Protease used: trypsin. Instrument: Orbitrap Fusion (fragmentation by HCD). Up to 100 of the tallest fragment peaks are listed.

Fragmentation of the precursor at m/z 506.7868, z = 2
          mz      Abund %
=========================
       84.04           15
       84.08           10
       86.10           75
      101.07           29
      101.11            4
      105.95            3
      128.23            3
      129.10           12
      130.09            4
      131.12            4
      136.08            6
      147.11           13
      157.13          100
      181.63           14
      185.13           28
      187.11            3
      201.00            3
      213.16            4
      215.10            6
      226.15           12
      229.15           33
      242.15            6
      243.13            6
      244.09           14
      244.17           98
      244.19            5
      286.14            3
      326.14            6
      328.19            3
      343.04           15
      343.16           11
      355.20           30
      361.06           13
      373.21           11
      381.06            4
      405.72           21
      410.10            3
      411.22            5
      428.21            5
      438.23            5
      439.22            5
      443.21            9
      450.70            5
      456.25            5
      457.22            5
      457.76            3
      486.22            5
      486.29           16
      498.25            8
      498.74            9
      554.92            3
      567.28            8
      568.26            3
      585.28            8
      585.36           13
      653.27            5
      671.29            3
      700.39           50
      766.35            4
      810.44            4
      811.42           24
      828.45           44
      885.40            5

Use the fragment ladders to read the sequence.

The neutral mass is 1011.559 Da for the 2+ precursor at m/z 506.7868.

y series, reading in from the C-terminus, initial value water plus a proton (19.018):
y1 147.11: +128.09 = K
y2 244.17: +97.06 = P
y3 373.21: +129.04 = E
y4 486.29: +113.08 = L/I
y5 585.36: +99.07 = V
y6 700.39: +115.03 = D
y7 828.45: +128.06 = Q
Beyond the last y ion, up to the whole peptide (MH+): 184.12 = perhaps A + L/I (order unknown)

The b ions, taken from the N-terminus, build up from a proton (1.007):
b2 185.13: +184.12 = perhaps A + L/I (order unknown)
b4 428.21: +243.08 = perhaps D + Q, or E + N (order unknown)

The steps fix <gap 184.12>QDVLEPK, where a mass stands for residues that they leave open. L is written for L/I.

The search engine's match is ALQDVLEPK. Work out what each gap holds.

The gap of 184.12 is AL, calculated 184.121.
The whole peptide comes to 1011.560 Da, against 1011.559 measured.

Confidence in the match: secure
Assigned peaks: 147.11 [y1] | 244.17 [y2] | 373.21 [y3] | 486.29 [y4] | 585.36 [y5] | 700.39 [y6] | 828.45 [y7] | 185.13 [b2] | 428.21 [b4] | 129.10 [y1-H2O] | 130.09 [y1-NH3] | 226.15 [y2-H2O] | 355.20 [y3-H2O] | 810.44 [y7-H2O] | 811.42 [y7-NH3] | 405.72 [y7-H2O++] | 157.13 [a2] | 187.11 [int. DV-CO] | 213.16 [int. VL] | 215.10 [int. DV] | 242.15 [int. LQ] | 243.13 [int. LE] | 244.09 [int. QD] | 343.16 [int. QDV] | 456.25 [int. LQDV] | 84.04 [E-H2O immonium] | 84.08 [K-NH3 immonium] | 86.10 [L/I immonium] | 101.07 [Q immonium] | 101.11 [K immonium]